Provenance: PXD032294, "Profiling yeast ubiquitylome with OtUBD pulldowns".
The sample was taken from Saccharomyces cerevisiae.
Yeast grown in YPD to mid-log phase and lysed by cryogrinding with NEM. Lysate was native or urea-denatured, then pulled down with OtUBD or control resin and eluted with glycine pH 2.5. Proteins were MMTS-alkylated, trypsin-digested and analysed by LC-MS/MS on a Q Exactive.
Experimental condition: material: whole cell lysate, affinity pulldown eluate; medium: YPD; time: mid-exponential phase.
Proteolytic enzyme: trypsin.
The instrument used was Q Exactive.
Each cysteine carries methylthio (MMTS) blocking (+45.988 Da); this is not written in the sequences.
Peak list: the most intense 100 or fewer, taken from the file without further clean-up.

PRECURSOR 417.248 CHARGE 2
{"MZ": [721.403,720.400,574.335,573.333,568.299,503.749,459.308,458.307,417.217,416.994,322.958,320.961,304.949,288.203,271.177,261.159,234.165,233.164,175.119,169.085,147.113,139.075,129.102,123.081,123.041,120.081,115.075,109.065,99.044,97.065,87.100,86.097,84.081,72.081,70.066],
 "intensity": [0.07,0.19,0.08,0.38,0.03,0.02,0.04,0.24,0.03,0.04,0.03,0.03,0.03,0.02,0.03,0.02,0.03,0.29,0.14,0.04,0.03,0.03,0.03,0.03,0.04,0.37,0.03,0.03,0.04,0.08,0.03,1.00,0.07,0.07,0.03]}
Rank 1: LFDGLLR
Estimated probability: 98%
Modifications: none
Calculated mass: 832.4807 Da
Measured neutral mass: 832.481 Da
What each peak is: y1+ = 175.119, y2+ = 288.203, y4+ = 458.307, y5+ = 573.333, y6+ = 720.400, b2+ = 261.159, y2-NH3+ = 271.177, a2+ = 233.164, immonium L/I = 86.097, immonium F = 120.081, immonium L/I isotope = 87.100, a2+ isotope = 234.165, y4+ isotope = 459.308, y5+ isotope = 574.335, y6+ isotope = 721.403